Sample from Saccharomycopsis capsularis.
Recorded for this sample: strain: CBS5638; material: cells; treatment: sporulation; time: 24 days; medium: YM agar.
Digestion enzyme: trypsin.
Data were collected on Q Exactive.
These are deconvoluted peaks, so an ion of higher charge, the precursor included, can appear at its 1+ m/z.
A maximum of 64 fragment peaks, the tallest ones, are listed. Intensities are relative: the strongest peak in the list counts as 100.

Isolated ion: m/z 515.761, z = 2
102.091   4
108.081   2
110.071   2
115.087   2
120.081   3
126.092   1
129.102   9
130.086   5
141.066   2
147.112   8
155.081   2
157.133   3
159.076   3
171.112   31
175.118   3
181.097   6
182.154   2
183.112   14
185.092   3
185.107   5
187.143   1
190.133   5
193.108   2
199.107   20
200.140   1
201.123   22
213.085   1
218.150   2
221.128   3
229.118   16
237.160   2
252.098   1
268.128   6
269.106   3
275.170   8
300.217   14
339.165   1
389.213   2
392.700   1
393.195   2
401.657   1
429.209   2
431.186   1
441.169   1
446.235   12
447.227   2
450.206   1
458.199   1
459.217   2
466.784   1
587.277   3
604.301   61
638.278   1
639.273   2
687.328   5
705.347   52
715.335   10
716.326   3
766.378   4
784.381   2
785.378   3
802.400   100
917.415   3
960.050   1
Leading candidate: IDPTSAGNGAK (prob. 0.99)
Calculated mass: 1029.5091 Da
Bond coverage: 9 of 10
Residues whose order the peaks leave open: S5-A6
Interpreted peaks:
- y1, 147.11
- y2, 218.15
- y3, 275.17
- y4, 389.21
- y5, 446.24
- y7, 604.30
- y8, 705.35
- y9, 802.40
- y10, 917.42
- y10++, 459.22
- b2, 229.12
- y1-H2O, 129.10
- y1-NH3, 130.09
- y2-H2O, 200.14
- y5-NH3, 429.21
- y7-NH3, 587.28
- y9-H2O, 784.38
- y9-NH3, 785.38
- y9-H2O++, 392.70
- y9-NH3++, 393.20
- y10-H2O++, 450.21
- a2, 201.12
- internal SA-H2O, 141.07
- internal SA, 159.08
- internal PT-CO, 171.11
- internal PT-H2O, 181.10
- internal DP-CO, 185.09
- internal PT, 199.11
- internal DP, 213.09